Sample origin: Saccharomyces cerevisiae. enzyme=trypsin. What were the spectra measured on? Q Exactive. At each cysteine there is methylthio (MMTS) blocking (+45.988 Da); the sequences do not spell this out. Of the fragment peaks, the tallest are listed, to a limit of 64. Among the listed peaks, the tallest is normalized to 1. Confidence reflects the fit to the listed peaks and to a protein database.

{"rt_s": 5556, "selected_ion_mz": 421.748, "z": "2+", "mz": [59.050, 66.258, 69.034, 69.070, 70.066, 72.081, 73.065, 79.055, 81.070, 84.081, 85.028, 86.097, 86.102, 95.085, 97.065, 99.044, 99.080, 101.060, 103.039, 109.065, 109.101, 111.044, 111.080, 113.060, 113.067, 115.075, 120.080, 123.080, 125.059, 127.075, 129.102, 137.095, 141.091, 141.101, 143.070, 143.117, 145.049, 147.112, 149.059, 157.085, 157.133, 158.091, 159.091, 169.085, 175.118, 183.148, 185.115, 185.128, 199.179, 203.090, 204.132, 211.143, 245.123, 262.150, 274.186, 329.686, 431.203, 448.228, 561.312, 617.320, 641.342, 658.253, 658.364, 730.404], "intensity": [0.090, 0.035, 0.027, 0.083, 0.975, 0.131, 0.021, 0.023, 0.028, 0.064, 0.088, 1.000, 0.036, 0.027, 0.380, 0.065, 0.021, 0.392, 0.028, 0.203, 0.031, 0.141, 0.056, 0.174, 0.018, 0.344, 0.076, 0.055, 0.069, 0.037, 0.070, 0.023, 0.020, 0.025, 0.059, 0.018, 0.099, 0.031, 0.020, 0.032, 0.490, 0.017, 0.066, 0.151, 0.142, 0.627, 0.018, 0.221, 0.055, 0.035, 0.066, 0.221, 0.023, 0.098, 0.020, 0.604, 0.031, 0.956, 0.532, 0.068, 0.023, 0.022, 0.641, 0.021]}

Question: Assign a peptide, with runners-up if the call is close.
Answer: LAPLWSR
Chance of being right: 99%

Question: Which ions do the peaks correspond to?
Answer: 86.097 = immonium L/I; 70.066 = immonium P; 448.228 = y3; 658.364 = y5; 183.148 = internal PL-CO; 329.686 = y5^2; 561.312 = y4; 157.133 = a2; 211.143 = internal PL; 185.128 = b2; 175.118 = y1; 262.150 = y2; 159.091 = immonium W; 431.203 = y3-NH3; 245.123 = y2-NH3; 641.342 = y5-NH3; 158.091 = y1-NH3

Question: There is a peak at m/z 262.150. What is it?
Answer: The peak at m/z 262.150 is assigned to y2, which represents the last 2 residues (SR), charge 1+.

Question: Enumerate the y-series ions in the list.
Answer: y1, y2, y3, y4 and y5.

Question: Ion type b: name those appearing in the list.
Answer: b2.